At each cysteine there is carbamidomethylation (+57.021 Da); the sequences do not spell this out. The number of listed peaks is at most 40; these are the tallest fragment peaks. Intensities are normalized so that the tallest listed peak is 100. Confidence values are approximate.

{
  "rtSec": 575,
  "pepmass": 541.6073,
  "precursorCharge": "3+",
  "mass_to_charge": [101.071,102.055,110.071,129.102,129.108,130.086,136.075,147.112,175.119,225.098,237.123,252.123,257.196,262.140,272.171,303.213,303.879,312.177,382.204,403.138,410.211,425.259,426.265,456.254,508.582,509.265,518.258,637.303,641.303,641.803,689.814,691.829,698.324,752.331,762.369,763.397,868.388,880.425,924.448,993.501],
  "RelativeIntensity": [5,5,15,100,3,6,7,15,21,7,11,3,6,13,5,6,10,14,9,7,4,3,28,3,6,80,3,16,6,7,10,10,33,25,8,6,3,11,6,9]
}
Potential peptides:
1. VKNCQLKDQGNYR - high, 99%
PTMs: only the fixed ones
Chemical formula: C67H111N23O22S
Calculated monoisotopic mass: 1621.7995 Da
Precursor mass error: +0.4 ppm
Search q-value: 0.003
Peaks accounted for:
- y11++, 698.32
- y6, 752.33
- y1, 175.12
- y5, 637.30
- y7, 880.43
- y11-NH3++, 689.81
- y8, 993.50
- y12++, 762.37
- immonium Y, 136.08
- int NCQ, 403.14
- y10++ 13C, 641.80
- y10++, 641.30
- y12+++, 508.58
- immonium Q, 101.07

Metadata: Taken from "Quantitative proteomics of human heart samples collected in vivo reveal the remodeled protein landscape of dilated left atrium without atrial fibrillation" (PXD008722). The biological source of the sample is Homo sapiens. Experimental condition: material: right atrium biopsy; clinical group: mitral valve regurgitation; fraction: 11. The enzyme used for digestion was trypsin. These are HCD spectra acquired on Q Exactive.